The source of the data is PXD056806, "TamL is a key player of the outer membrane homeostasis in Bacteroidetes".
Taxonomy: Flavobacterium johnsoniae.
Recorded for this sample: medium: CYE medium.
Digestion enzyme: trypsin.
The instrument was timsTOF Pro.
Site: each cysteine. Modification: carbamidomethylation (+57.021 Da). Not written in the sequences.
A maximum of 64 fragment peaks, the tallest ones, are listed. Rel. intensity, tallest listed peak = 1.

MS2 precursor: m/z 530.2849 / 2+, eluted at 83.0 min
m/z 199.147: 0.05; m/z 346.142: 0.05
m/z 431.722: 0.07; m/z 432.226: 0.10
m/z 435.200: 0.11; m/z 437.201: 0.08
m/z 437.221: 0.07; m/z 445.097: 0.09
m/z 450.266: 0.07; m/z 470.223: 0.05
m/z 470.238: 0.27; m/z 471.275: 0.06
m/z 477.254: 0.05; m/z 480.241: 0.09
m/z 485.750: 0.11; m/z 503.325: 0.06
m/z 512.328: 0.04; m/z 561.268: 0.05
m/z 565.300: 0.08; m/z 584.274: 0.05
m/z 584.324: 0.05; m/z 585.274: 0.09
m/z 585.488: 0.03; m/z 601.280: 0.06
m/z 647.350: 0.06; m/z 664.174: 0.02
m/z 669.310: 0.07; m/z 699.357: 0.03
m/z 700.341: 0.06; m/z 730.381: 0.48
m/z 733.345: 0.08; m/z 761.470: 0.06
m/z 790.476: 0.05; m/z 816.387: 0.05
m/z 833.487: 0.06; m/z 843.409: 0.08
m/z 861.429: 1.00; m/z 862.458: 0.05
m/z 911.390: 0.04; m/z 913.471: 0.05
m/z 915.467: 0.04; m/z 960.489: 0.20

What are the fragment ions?
470.238 y4, 730.381 y6, 861.429 y7, 960.489 y8, 199.147 b2, 477.254 b4, 647.350 b6, 913.471 b8, 565.300 y5-H2O, 843.409 y7-H2O

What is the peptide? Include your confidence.
VVMFLGEHK
How sure: very high, 99%

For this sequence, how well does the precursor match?
A theoretical m/z of 530.2864 puts the error at -2.9 ppm.